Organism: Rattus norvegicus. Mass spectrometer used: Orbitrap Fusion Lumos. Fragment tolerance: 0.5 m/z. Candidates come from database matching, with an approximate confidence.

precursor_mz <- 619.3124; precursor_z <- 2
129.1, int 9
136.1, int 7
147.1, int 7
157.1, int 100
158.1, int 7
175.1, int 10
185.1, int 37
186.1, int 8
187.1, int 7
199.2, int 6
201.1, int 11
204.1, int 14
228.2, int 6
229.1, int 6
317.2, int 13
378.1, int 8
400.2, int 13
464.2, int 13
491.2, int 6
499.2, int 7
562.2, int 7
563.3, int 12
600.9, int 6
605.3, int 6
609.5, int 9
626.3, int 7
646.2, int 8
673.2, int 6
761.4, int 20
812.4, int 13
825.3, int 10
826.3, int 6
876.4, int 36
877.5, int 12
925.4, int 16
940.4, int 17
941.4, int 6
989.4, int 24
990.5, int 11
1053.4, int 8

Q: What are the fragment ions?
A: y1-H2O = 129.1, y1 = 147.1, a2 = 157.1, b2 = 185.1, y2 = 204.1, y3 = 317.2, y4 = 464.2, y5 = 563.3, y7 = 825.3, y7 isotope = 826.3, y8 = 940.4, y8 isotope = 941.4, y9 = 1053.4

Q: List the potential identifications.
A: AILDDM[Oxidation]VM[Oxidation]LGK (0.99)

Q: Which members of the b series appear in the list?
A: b2.

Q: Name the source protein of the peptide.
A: Long-chain-fatty-acid--CoA ligase 6 (Acsl6, P33124), residues 633 to 643.

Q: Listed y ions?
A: y1, y2, y3, y4, y5, y7, y8 and y9.